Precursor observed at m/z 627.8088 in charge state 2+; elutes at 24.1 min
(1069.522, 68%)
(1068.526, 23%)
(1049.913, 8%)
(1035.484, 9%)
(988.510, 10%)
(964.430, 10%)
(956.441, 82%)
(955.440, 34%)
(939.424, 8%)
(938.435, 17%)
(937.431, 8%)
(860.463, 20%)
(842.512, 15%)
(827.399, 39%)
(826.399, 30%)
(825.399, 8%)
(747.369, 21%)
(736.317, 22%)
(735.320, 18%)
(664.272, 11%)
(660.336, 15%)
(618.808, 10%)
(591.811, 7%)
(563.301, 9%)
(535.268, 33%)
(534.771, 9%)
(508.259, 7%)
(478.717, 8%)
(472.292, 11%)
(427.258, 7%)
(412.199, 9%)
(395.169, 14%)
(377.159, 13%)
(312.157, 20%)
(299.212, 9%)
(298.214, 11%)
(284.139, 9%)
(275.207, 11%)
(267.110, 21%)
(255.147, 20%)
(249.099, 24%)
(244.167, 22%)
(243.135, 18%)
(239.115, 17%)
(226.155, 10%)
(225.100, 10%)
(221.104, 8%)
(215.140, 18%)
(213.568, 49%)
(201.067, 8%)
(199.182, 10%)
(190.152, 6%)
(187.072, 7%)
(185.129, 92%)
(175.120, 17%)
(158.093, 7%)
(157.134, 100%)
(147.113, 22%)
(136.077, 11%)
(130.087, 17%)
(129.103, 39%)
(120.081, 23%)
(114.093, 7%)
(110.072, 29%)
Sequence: EHQISPGDFPK (prob. 99%)
Formula: C56H83N15O18
Theoretical neutral mass: 1253.6041 Da
Bond coverage: 6 of 10
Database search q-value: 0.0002
Protein match: EH domain-containing protein 1 (ehd1b, Q66HW2)
Protein positions: 344-354
Organism: Danio rerio
Neutral mass: 1253.603 Da
Order taken from the database: E1-H2, P6-F9
Marked peaks: y1 147.11 | y2 244.17 | y6 660.34 | y7 747.37 | y8 860.46 | y9 988.51 | b2 267.11 | b3 395.17 | b4 508.26 | y1-H2O 129.10 | y1-NH3 130.09 | y2-H2O 226.16 | b2-H2O 249.10 | b3-H2O 377.16 | a2 239.12 | p-H2O^2 618.81 | H immonium 110.07 | F immonium 120.08

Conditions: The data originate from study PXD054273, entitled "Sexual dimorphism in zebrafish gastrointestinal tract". The analysed material came from Danio rerio. Sample details: material: gastrointestinal tract. The sample was digested using trypsin. Fragmentation: HCD; instrument: Q Exactive HF.